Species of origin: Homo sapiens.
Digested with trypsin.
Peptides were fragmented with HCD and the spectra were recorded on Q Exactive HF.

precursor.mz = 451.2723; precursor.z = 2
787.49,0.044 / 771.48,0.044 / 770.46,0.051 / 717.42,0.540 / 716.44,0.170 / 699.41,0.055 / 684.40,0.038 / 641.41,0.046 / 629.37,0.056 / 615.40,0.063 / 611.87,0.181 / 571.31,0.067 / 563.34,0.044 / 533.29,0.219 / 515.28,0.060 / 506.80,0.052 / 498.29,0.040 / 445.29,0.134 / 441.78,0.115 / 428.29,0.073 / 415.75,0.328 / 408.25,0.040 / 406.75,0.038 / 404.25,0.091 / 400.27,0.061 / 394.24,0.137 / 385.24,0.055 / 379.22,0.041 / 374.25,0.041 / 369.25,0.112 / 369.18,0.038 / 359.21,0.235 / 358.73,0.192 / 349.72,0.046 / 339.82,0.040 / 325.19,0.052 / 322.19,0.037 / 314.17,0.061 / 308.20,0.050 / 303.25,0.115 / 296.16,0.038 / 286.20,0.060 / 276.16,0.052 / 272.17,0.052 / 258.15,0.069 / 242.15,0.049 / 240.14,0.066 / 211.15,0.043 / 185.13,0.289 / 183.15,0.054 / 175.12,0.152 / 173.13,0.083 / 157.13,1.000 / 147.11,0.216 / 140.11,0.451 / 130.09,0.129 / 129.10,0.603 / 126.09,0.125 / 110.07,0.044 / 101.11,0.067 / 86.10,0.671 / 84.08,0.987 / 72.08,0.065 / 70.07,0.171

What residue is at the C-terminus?
Lysine, written K.

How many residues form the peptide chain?
7 amino acid residues.

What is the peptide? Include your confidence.
1. ALK[+56.0262]EKEK [high, 90%]

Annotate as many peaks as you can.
[(147.11, "y1"), (276.16, "y2"), (404.25, "y3"), (533.29, "y4"), (717.42, "y5"), (359.21, "y5^2"), (415.75, "y6^2"), (185.13, "b2"), (369.25, "b3"), (498.29, "b4"), (129.10, "y1-18"), (130.09, "y1-17"), (258.15, "y2-18"), (515.28, "y4-18"), (406.75, "y6-18^2"), (157.13, "a2"), (296.16, "internal-K[+56.0262]E-18"), (314.17, "internal-K[+56.0262]E"), (571.31, "internal-K[+56.0262]EKE"), (84.08, "imm. K-17"), (86.10, "imm. L/I"), (101.11, "imm. K")]